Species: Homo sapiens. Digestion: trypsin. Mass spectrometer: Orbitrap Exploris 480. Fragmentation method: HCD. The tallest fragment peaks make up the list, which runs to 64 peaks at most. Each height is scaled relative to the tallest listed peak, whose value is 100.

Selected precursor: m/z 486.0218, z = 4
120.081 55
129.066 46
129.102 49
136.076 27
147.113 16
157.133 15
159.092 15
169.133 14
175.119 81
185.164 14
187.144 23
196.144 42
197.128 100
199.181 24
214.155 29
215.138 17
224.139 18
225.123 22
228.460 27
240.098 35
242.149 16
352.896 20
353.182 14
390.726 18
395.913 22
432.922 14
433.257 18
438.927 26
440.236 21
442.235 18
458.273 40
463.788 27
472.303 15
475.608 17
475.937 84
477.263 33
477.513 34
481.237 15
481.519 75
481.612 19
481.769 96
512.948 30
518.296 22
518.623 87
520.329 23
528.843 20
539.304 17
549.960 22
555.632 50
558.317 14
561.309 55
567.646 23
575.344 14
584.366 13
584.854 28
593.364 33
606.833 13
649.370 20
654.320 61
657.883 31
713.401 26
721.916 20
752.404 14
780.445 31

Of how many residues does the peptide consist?
15 residues long.

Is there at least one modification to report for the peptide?
Negative.

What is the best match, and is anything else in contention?
QLEQQEEILRVPFRR
Posterior probability: 0.99
Next best: none in contention

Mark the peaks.
120.081 (imm(F)), 169.133 (internal-VP-CO), 175.119 (y1), 197.128 (internal-VP), 214.155 (a2), 224.139 (b2-H2O), 225.123 (b2-NH3), 242.149 (b2), 352.896 (y8+++), 353.182 (b3-H2O), 395.913 (y9+++), 438.927 (y10+++), 463.788 (y7-NH3++), 472.303 (y7++), 481.237 (b4-H2O), 481.519 (parent-H2O++++), 481.612 (y11+++), 481.769 (parent-NH3++++), 520.329 (y8-NH3++), 528.843 (y8++), 558.317 (y4-NH3), 575.344 (y4), 584.366 (y9-H2O++), 584.854 (y9-NH3++), 593.364 (y9++), 649.370 (y10-NH3++), 657.883 (y10++), 713.401 (y11-NH3++), 721.916 (y11++)
Likely also present: RPLDDGVGNQLGALVHQR (4+), giving 440.236 (y3), 539.304 (y4), 654.320 (b6), 780.445 (y7)